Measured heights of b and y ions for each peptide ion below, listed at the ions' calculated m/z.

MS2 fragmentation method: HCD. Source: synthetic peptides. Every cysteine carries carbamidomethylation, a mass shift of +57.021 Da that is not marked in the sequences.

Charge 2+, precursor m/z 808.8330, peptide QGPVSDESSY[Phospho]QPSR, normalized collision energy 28
m=1488.600 i=2 (y13)
m=1431.579 i=9 (y12)
m=1334.526 i=5 (y11)
m=1258.462 i=2 (b11)
m=1235.458 i=100 (y10)
m=1148.426 i=53 (y9)
m=1130.404 i=5 (b10)
m=1033.399 i=28 (y8)
m=904.356 i=45 (y7)
m=817.324 i=28 (y6)
m=800.342 i=84 (b8)
m=744.804 i=13 (y13 2+)
m=730.292 i=13 (y5)
m=716.293 i=48 (y12 2+)
m=618.232 i=2 (y10 2+)
m=487.262 i=18 (y4)
m=469.241 i=3 (b5)
m=382.208 i=8 (b4)
m=359.204 i=48 (y3)
m=283.140 i=3 (b3)
m=262.151 i=2 (y2)
m=186.087 i=2 (b2)
m=175.119 i=8 (y1)

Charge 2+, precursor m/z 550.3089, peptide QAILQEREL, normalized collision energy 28
m=971.552 i=13 (y8)
m=900.515 i=61 (y7)
m=787.431 i=100 (y6)
m=674.347 i=85 (y5)
m=546.288 i=46 (y4)
m=484.762 i=11 (b8 2+)
m=450.761 i=2 (y7 2+)
m=426.271 i=4 (b4)
m=417.246 i=15 (y3)
m=394.219 i=13 (y6 2+)
m=313.187 i=26 (b3)
m=200.103 i=24 (b2)
m=132.102 i=4 (y1)

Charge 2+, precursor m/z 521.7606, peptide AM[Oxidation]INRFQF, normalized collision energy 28
m=971.477 i=2 (y7)
m=877.435 i=16 (b7)
m=824.441 i=100 (y6)
m=749.376 i=19 (b6)
m=711.357 i=38 (y5)
m=602.308 i=11 (b5)
m=597.314 i=6 (y4)
m=486.242 i=2 (y7 2+)
m=441.213 i=1 (y3)
m=439.221 i=13 (b7 2+)
m=375.192 i=2 (b6 2+)
m=332.164 i=6 (b3)
m=301.658 i=2 (b5 2+)
m=294.145 i=4 (y2)
m=219.080 i=48 (b2)
m=166.086 i=16 (y1)

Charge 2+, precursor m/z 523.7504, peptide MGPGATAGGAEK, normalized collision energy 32
m=915.453 i=16 (y11)
m=858.432 i=10 (y10)
m=761.379 i=36 (y9)
m=704.357 i=14 (y8)
m=633.320 i=28 (y7)
m=532.273 i=13 (y6)
m=515.228 i=3 (b6)
m=461.235 i=11 (y5)
m=458.230 i=14 (y11 2+)
m=429.719 i=100 (y10 2+)
m=414.181 i=3 (b5)
m=404.214 i=2 (y4)
m=347.193 i=1 (y3)
m=343.143 i=2 (b4)
m=286.122 i=3 (b3)
m=276.155 i=2 (y2)
m=189.069 i=5 (b2)
m=147.113 i=4 (y1)

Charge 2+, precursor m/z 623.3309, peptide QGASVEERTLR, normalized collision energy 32
m=1071.543 i=32 (b10)
m=958.459 i=6 (b9)
m=803.437 i=6 (y6)
m=674.394 i=23 (y5)
m=559.302 i=19 (y10 2+)
m=545.352 i=19 (y4)
m=536.275 i=13 (b10 2+)
m=530.791 i=6 (y9 2+)
m=389.251 i=13 (y3)
m=337.701 i=26 (y5 2+)
m=288.203 i=13 (y2)
m=257.124 i=19 (b3)
m=186.087 i=19 (b2)
m=175.119 i=100 (y1)

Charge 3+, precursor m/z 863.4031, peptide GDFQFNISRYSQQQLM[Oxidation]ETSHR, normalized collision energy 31
m=1571.724 i=9 (b13)
m=1443.665 i=13 (b12)
m=1315.607 i=9 (b11)
m=1228.575 i=11 (b10)
m=1145.537 i=15 (y9)
m=1135.043 i=22 (y18 2+)
m=1095.500 i=7 (b18 2+)
m=1071.013 i=100 (y17 2+)
m=1065.511 i=15 (b9)
m=1017.478 i=28 (y8)
m=997.479 i=87 (y16 2+)
m=980.455 i=7 (b16 2+)
m=940.458 i=22 (y15 2+)
m=889.420 i=50 (y7)
m=883.916 i=63 (y14 2+)
m=840.400 i=15 (y13 2+)
m=822.378 i=15 (b7)
m=776.336 i=46 (y6)
m=722.336 i=7 (b12 2+)
m=629.300 i=46 (y5)
m=595.251 i=13 (b5)
m=500.258 i=43 (y4)
m=448.183 i=20 (b4)
m=445.213 i=4 (y7 2+)
m=399.210 i=22 (y3)
m=388.671 i=13 (y6 2+)
m=320.124 i=37 (b3)
m=312.178 i=13 (y2)
m=175.119 i=63 (y1)
m=173.056 i=9 (b2)